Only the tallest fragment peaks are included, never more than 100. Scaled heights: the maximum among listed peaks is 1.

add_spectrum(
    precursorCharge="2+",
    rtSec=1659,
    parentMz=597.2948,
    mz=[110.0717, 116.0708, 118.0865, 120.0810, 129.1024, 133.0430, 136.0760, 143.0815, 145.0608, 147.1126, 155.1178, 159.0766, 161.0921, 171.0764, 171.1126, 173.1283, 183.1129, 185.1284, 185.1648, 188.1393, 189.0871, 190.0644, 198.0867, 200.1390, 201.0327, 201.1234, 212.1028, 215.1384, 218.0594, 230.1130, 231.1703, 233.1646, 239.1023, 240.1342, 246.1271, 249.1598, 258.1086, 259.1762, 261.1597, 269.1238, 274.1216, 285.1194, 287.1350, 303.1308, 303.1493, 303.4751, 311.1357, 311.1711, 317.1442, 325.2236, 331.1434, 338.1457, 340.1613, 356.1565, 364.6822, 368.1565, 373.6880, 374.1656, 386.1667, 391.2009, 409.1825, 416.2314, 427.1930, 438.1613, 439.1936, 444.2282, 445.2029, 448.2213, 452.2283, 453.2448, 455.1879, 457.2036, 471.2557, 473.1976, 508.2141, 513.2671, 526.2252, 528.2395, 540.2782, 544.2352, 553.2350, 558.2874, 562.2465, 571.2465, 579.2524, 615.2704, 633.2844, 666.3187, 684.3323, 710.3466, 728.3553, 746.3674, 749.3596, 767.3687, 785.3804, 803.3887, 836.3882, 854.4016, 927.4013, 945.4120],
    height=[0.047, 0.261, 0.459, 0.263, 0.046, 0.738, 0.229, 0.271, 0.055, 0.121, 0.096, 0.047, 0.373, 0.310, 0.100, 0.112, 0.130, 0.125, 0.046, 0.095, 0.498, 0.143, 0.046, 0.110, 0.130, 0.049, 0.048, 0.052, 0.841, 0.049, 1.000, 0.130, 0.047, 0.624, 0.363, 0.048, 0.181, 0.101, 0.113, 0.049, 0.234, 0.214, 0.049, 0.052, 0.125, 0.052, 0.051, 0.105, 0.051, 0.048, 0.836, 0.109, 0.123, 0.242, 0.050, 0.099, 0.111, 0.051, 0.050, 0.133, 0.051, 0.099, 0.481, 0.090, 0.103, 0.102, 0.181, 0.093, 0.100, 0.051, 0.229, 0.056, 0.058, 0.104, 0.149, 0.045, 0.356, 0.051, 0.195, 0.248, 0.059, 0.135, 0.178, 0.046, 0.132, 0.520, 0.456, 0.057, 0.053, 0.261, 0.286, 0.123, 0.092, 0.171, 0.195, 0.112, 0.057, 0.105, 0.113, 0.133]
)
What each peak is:
- y1+, 118.09
- C(cam) immonium, 133.04
- a2+, 161.09
- b2-H2O+, 171.08
- b2+, 189.09
- int GTA-H2O, 212.10
- int GTA, 230.11
- y2+, 231.17
- b3-H2O+, 258.11
- int GGTA, 287.14
- int TSGG, 303.13
- int LGC[Carbamidomethyl], 331.14
- y3+, 391.20
- int LGC[Carbamidomethyl]L, 444.23
- y4+, 448.22
- b6-H2O+, 473.20
- b7-H2O+, 544.24
- b7+, 562.25
- b8-H2O+, 615.27
- b8+, 633.28
- b9-H2O+, 728.36
- b9+, 746.37
- b10-H2O+, 785.38
- b10+, 803.39
- b11-H2O+, 945.41
Candidate peptides:
- STSGGTAALGC[Carbamidomethyl]LV	99%
Mods: carbamidomethylation on C11; Molecular formula: C48H84N14O19S; Calculated monoisotopic mass: 1192.5758 Da; Precursor error: -0.6 ppm; Bond coverage: 7 of 12; Precursor neutral mass: 1192.575 Da; Residues whose order the peaks leave open: S1-T2, S3-A7

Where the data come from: Species sampled: Homo sapiens. Recorded for this sample: material: sputum. Digested with trypsin. Recorded on Q Exactive HF.